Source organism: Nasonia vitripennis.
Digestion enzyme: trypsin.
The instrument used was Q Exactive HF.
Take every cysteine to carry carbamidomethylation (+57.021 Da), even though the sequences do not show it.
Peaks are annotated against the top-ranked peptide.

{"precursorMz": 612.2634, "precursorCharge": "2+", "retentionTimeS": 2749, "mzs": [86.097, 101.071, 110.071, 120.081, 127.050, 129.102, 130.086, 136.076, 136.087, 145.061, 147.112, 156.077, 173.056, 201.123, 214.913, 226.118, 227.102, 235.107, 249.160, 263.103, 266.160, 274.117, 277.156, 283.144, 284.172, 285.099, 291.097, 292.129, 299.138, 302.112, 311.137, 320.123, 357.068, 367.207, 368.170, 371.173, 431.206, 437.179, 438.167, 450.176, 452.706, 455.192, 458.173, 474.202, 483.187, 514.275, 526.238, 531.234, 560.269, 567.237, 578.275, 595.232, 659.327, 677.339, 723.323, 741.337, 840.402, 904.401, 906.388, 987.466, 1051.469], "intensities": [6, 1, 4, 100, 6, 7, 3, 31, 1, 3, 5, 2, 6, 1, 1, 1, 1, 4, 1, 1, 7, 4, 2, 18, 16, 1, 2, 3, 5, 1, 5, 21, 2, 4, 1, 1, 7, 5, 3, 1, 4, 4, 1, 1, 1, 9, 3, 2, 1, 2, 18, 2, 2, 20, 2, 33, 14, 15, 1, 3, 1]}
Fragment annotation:
mz,ion
147.112,y1
284.172,y2
431.206,y3
578.275,y4
741.337,y5
371.173,y5 2+
904.401,y6
452.706,y6 2+
1051.469,y7
526.238,y7 2+
173.056,b2
320.123,b3
483.187,b4
129.102,y1-H2O
130.086,y1-NH3
266.160,y2-H2O
367.207,y3-CH4SO
514.275,y4-CH4SO
677.339,y5-CH4SO
840.402,y6-CH4SO
987.466,y7-CH4SO
302.112,b3-H2O
145.061,a2
292.129,a3
455.192,a4
235.107,internal DF-CO
263.103,internal DF
283.144,internal FY-CO
285.099,internal M(+15.99)H
311.137,internal FY
458.173,internal YFM(+15.99)
474.202,internal FYY
595.232,internal YFM(+15.99)H
110.071,imm H
120.081,imm F
136.076,imm Y
Proposed sequence: GDFYYFM(+15.99)HK (very high)
Modifications: oxidation on M7
Elemental formula: C59H74N12O15S
Error: +0.4 ppm
Bond coverage: 7 of 8
Precursor neutral mass: 1222.512 Da
Order not shown by the fragments: G1-D2